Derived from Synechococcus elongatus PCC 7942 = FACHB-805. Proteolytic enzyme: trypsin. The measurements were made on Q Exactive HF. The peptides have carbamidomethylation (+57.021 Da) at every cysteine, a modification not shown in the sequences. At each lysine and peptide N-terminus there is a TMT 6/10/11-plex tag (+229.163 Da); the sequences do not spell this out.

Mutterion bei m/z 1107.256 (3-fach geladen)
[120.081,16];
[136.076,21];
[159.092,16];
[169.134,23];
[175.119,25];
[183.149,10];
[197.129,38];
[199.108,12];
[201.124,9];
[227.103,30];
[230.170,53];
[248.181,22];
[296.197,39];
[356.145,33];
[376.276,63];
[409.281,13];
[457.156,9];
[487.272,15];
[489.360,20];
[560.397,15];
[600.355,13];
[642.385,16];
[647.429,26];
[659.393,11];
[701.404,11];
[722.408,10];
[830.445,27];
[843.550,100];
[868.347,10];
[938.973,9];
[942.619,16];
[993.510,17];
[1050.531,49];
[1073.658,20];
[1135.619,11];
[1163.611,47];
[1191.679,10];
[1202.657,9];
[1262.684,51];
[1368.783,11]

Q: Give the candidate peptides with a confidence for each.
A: QELTEYGLVPEEWGGETVMVPVSAIK
Estimated confidence: 99%
Next best: none found

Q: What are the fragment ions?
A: y(1) = 376.276; y(2) = 489.360; y(3) = 560.397; y(4) = 647.429; y(6) = 843.550; y(7) = 942.619; y(8) = 1073.658; y(19)(2+) = 1135.619; b(2) = 487.272; b(3) = 600.355; b(4) = 701.404; b(5) = 830.445; b(6) = 993.510; b(7) = 1050.531; b(8) = 1163.611; b(9) = 1262.684; internal-VP-CO = 169.134; internal-VP = 197.129; internal-PE-CO = 199.108; internal-TV = 201.124; internal-PE = 227.103; internal-VPV = 296.197; internal-PEE = 356.145; Imm-Y = 136.076; Imm-W = 159.092; cleaved tag = 230.170

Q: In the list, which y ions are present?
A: y1, y2, y3, y4, y6, y7, y8 and y19.

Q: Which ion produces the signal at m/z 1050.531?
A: It is b(7) at m/z 1050.531: the first 7 residues (QELTEYG), charge 1+.